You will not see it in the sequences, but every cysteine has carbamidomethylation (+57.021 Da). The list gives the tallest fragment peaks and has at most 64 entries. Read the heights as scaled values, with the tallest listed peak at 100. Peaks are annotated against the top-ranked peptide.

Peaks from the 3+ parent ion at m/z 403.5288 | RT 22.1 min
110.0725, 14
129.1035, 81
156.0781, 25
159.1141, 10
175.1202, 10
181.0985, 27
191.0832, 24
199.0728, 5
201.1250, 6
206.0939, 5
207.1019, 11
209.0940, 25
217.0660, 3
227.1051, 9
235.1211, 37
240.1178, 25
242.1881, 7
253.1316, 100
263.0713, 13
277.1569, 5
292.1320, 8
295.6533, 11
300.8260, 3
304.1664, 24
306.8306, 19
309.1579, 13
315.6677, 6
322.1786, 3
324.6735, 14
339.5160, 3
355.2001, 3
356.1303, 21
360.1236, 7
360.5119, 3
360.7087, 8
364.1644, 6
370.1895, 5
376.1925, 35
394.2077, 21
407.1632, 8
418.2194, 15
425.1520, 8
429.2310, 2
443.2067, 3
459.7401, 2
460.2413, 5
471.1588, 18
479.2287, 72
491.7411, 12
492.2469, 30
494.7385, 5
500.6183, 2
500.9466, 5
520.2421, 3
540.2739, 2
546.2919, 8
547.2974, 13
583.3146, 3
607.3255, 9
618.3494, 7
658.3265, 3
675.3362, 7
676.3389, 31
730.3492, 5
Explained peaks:
156.08 y(1) +H
253.13 y(2) +P
479.23 y(4) +PE
240.12 y(4)^2
607.33 y(5) +K
304.17 y(5)^2
360.71 y(6)^2 +L
418.22 y(7)^2 +D
491.74 y(8)^2 +M[Oxidation]
360.51 y(9)^3 +P
227.11 b(2) +EP
730.35 b(6)
235.12 y(2)-H2O
364.16 y(3)-H2O
295.65 y(5)-NH3^2
459.74 y(8)-CH4SO^2
209.09 b(2)-H2O
356.13 b(3)-H2O
471.16 b(4)-H2O
242.19 internal-LK
263.07 internal-M[Oxidation]D
355.20 internal-KPE
360.12 internal-PM[Oxidation]D
110.07 immonium H
Best hit: EPM[Oxidation]DLKPEPH
Probability correct: 0.99
Other contenders: none
Modified residues: oxidation on M3; Formula: C52H81N13O18S; Monoisotopic mass: 1207.5543 Da; Protein's organism: Homo sapiens; Order not shown by the fragments: P7-E8

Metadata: Taxonomy: Homo sapiens. Tandem mass spectra were obtained by HCD.